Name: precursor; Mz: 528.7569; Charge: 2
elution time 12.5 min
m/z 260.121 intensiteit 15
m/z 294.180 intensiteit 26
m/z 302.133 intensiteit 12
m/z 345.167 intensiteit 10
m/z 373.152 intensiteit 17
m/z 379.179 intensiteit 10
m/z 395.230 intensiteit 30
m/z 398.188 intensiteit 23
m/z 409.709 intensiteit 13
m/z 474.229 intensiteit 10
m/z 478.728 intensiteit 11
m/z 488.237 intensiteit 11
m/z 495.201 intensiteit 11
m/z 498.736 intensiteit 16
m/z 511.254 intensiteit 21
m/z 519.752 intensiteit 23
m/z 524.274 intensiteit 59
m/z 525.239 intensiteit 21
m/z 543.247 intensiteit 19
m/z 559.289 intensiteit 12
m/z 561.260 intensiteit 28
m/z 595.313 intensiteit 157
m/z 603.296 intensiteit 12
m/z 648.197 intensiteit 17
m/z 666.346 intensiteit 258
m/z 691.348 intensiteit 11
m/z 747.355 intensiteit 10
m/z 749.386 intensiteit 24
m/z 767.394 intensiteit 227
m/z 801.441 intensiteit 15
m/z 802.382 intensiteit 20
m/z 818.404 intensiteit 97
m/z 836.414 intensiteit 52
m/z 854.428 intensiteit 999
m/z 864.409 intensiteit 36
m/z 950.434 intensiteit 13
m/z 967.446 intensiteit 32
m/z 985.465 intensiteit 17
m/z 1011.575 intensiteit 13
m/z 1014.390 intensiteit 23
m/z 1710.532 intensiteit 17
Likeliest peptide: AMSTAAETFK - 99%
Modifications: none
Cleavages seen: 8 of 9
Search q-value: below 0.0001
Measured neutral mass: 1055.499 Da
Order not fixed by the main ion series: F9-K10
Interpreted peaks: 294.180 [y2] | 302.133 [int(AET)] | 373.152 [b4-H2O] | 395.230 [y3] | 519.752 [parent-H2O++] | 524.274 [y4] | 595.313 [y5] | 666.346 [y6] | 749.386 [y7-H2O] | 767.394 [y7] | 836.414 [y8-H2O] | 854.428 [y8] | 967.446 [y9-H2O] | 985.465 [y9]

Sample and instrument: Taxonomy: Phytophthora nicotianae. Sample details: material: zoospore flagella membrane fraction; time: zoospore stage; medium: V8 liquid medium, then 2% water agar for 7 days, zoospores released in water; extract: membrane-enriched (Mem-PER), SDS-PAGE gel band in-gel tryptic digest. Proteolysis was carried out with trypsin. Source instrument: timsTOF Pro.